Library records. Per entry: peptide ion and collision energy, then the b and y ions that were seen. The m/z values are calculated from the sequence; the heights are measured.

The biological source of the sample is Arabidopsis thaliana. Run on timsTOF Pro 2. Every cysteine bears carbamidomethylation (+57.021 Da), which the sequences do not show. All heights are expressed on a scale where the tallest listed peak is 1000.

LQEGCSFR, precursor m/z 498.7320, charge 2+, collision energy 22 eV
322.1874/313 (y2);
371.1925/282 (b3);
409.2194/333 (y3);
569.2501/371 (y4);
626.2715/663 (y5);
755.3141/1000 (y6);
883.3727/350 (y7)

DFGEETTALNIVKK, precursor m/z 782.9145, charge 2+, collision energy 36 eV
263.1026/1000 (b2);
320.1241/524 (b3);
449.1667/364 (b4);
578.2093/280 (b5);
601.4032/259 (y5);
679.2570/650 (b6);
714.4872/406 (y6);
785.5244/336 (y7);
851.3417/245 (b8);
886.5720/461 (y8);
987.6197/476 (y9);
1116.6624/623 (y10);
1191.5529/336 (b11);
1302.7263/650 (y12)

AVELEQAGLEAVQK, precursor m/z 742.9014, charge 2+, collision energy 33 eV
413.2395/1000 (b4);
445.2769/909 (y4);
687.4036/875 (y6);
741.3777/693 (b7);
744.4250/580 (y7);
815.4622/977 (y8);
943.5208/966 (y9);
1040.5259/852 (b10);
1072.5634/114 (y10)

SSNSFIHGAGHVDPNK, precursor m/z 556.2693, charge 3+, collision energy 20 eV
358.2085/851 (y3);
572.7965/1000 (y11²⁺);
655.2996/950 (b13²⁺);
689.8467/633 (y13²⁺);
746.8682/453 (y14²⁺);
894.4428/193 (y9);
901.4163/335 (b9)

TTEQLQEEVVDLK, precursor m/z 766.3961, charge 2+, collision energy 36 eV
332.1452/545 (b3);
375.2238/255 (y3);
460.2038/510 (b4);
474.2922/1000 (y4);
573.2878/669 (b5);
573.3607/621 (y5);
701.3464/372 (b6);
702.4033/421 (y6);
830.3890/855 (b7);
831.4458/821 (y7);
959.4316/731 (b8);
959.5044/476 (y8);
1072.5885/269 (y9);
1200.6471/352 (y10);
1272.5955/565 (b11);
1385.6794/421 (b12)

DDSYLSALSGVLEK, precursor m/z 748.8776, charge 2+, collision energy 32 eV
318.0932/445 (b3);
389.2395/708 (y3);
481.1565/1000 (b4);
545.3293/307 (y5);
594.2406/416 (b5);
632.3614/752 (y6);
745.4454/569 (y7);
752.3098/190 (b7);
816.4825/730 (y8);
903.5146/599 (y9);
1016.5986/606 (y10);
1221.5997/270 (b12)

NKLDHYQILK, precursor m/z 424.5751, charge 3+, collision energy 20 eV
243.1452/626 (b2);
450.2221/1000 (b7²⁺);
458.7480/503 (y7²⁺);
471.2562/522 (b4);
501.3395/606 (y4);
506.7642/361 (b8²⁺);
515.2900/768 (y8²⁺);
563.3062/684 (b9²⁺);
579.3375/658 (y9²⁺);
608.3151/555 (b5);
664.4028/316 (y5);
801.4617/348 (y6);
899.4370/206 (b7)

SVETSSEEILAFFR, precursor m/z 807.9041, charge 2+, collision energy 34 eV
316.1503/762 (b3);
469.2558/552 (y3);
540.2929/497 (y4);
653.3770/1000 (y5);
766.4610/573 (y6);
849.3472/678 (b8);
895.5036/587 (y7);
962.4313/644 (b9);
1024.5463/482 (y8);
1111.5782/280 (y9);
1146.5525/252 (b11);
1198.6102/503 (y10);
1299.6580/147 (y11);
1428.7006/336 (y12)

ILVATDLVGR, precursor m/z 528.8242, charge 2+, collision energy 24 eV
227.1754/263 (b2);
326.2438/297 (b3);
444.2929/371 (y4);
559.3198/400 (y5);
660.3675/674 (y6);
726.4396/269 (b7);
731.4046/686 (y7);
830.4730/1000 (y8);
943.5571/434 (y9)

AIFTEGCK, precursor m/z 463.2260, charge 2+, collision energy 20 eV
307.1435/822 (y2);
364.1649/1000 (y3);
493.2075/748 (y4);
562.2872/889 (b5);
594.2552/578 (y5);
741.3236/911 (y6)

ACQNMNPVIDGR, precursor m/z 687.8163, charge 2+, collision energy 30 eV
347.1674/837 (y3);
360.1336/830 (b3);
460.2514/852 (y4);
605.2170/963 (b5);
656.3726/1000 (y6);
719.2599/444 (b6);
770.4155/911 (y7);
901.4560/689 (y8);
1015.4990/378 (y9);
1143.5575/67 (y10)

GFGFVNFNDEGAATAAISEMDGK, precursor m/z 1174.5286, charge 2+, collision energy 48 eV
319.1612/663 (y3);
409.1870/440 (b4);
450.2017/494 (y4);
508.2554/114 (b5);
579.2443/355 (y5);
622.2984/404 (b6);
666.2763/1000 (y6);
769.3668/693 (b7);
779.3604/54 (y7);
850.3975/699 (y8);
921.4346/380 (y9);
998.4366/271 (b9);
1022.4823/590 (y10);
1093.5194/398 (y11);
1221.5780/446 (y13);
1255.5378/60 (b12);
1465.6475/277 (y15);
1579.6904/205 (y16)